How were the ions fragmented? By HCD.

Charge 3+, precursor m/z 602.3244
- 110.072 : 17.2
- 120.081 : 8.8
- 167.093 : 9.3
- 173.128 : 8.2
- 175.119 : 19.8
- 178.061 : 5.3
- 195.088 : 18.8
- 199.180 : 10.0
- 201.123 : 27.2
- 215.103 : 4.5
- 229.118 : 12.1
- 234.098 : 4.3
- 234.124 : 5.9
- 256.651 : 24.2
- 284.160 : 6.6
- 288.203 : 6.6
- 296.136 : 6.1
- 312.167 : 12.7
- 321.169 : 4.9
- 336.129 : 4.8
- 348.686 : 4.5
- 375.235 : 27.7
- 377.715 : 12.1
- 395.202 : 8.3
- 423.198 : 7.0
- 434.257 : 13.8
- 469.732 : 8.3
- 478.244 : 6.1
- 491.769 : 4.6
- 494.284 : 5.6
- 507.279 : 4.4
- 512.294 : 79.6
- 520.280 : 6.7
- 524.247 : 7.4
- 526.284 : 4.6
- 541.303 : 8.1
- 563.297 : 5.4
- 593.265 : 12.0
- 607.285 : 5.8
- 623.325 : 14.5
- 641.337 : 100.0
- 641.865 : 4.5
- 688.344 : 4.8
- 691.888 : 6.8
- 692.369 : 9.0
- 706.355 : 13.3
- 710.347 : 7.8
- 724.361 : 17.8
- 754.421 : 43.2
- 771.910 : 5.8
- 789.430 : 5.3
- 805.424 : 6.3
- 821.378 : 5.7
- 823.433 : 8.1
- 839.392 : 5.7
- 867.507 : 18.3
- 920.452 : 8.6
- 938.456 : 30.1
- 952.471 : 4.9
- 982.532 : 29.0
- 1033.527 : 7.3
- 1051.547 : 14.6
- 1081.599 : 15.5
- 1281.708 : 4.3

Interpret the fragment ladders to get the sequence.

The precursor ion at m/z 602.3244 carries charge 3+, so its neutral mass is 1803.951 Da.

y series, C-terminal residue first, counted from water plus a proton (19.018):
y1 175.119: +156.101 = R
y2 288.203: +113.084 = L/I
y3 375.235: +87.032 = S
y4 512.294: +137.059 = H
y5 641.337: +129.043 = E
y6 754.421: +113.084 = L/I
y7 867.507: +113.086 = L/I
y8 982.532: +115.025 = D
y9 1081.599: +99.067 = V
y11 1281.708: +200.109 = perhaps L/I + S, or T + V (order unknown)
Step from the final y ion to the whole peptide (MH+): 523.25 = an open gap

b series, reading in from the N-terminus, initial value a proton (1.007):
b2 229.118: +228.111 = perhaps D + L/I, or E + V, or M + P (order unknown)
b4 423.198: +194.080 = perhaps G + H (order unknown)
b5 524.247: +101.049 = T
b7 724.361: +200.114 = perhaps L/I + S, or T + V (order unknown)
b8 823.433: +99.072 = V
b9 938.456: +115.023 = D
b10 1051.547: +113.091 = L/I

What the steps support is [gap 228.111][gap 194.080]T[gap 200.114]VDLLEHSLR; they leave the rest open. Mass does not tell L from I, so L stands for either.

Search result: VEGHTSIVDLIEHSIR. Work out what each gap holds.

228.111 Da is VE, whose residues add up to 228.111.
194.080 Da is GH, whose residues add up to 194.080.
200.114 Da is SI, whose residues add up to 200.116.
Total: 1803.948 Da calculated, 1803.951 Da from the precursor.

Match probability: 0.99
Peak identities:
| m/z | ion |
|---|---|
| 110.072 | immonium H |
| 167.093 | GH-CO internal |
| 175.119 | y1 |
| 195.088 | GH internal |
| 201.123 | a2 |
| 215.103 | VD internal |
| 229.118 | b2 |
| 256.651 | y4^2 |
| 288.203 | y2 |
| 296.136 | GHT internal |
| 312.167 | y5-H2O^2 |
| 321.169 | y5^2 |
| 375.235 | y3 |
| 377.715 | y6^2 |
| 395.202 | a4 |
| 423.198 | b4 |
| 434.257 | y7^2 |
| 469.732 | b9^2 |
| 491.769 | y8^2 |
| 494.284 | y4-H2O |
| 507.279 | y13^3 |
| 512.294 | y4 |
| 524.247 | b5 |
| 526.284 | y14^3 |
| 541.303 | y9^2 |
| 593.265 | b6-H2O |
| 623.325 | y5-H2O |
| 641.337 | y5 |
| 691.888 | y12^2 |
| 706.355 | b7-H2O |
| 724.361 | b7 |
| 754.421 | y6 |
| 805.424 | b8-H2O |
| 823.433 | b8 |
| 867.507 | y7 |
| 920.452 | b9-H2O |
| 938.456 | b9 |
| 982.532 | y8 |
| 1033.527 | b10-H2O |
| 1051.547 | b10 |
| 1081.599 | y9 |
| 1281.708 | y11 |